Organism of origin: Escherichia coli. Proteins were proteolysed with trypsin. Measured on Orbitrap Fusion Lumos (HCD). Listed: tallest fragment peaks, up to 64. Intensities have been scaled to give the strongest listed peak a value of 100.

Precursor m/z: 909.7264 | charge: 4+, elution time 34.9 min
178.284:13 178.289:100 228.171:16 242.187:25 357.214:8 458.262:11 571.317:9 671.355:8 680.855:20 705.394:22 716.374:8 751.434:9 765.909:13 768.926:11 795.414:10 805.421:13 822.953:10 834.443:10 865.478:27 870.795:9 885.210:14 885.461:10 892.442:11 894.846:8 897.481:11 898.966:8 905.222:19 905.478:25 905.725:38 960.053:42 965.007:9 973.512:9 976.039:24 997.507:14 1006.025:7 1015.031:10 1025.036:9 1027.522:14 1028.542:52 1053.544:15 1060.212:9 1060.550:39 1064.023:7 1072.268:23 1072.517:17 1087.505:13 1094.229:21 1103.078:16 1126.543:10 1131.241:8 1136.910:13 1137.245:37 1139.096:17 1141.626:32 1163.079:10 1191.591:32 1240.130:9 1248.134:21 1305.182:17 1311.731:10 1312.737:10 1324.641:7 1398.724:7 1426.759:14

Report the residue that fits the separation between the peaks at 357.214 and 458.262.
Gap 101.048: threonine (T), residue mass 101.048.

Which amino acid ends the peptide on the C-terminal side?
The residue is lysine (K).

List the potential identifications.
VKETPNATWPVHAVITNSTYDGLLYNTDFIKK - 0.99

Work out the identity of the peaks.
751.434	y6
865.478	y7
1028.542	y8
1141.626	y9
571.317	y9^2
1311.731	y11
1426.759	y12
795.414	y13^2
1053.544	y18^2
1103.078	y19^2
1305.182	y23^2
1060.212	y28^3
1136.910	y30^3
228.171	b2
357.214	b3
458.262	b4
1027.522	b9
680.855	b12^2
716.374	b13^2
765.909	b14^2
973.512	b18^2
1163.079	b21^2
1191.591	b22^2
1248.134	b23^2
965.007	b18-NH3^2
1015.031	b19-H2O^2
905.222	parent-H2O^4
242.187	internal IK
905.478	parent-H2O^4 isotope
905.725	parent-H2O^4 2nd isotope
1137.245	y30^3 isotope
1312.737	y11 isotope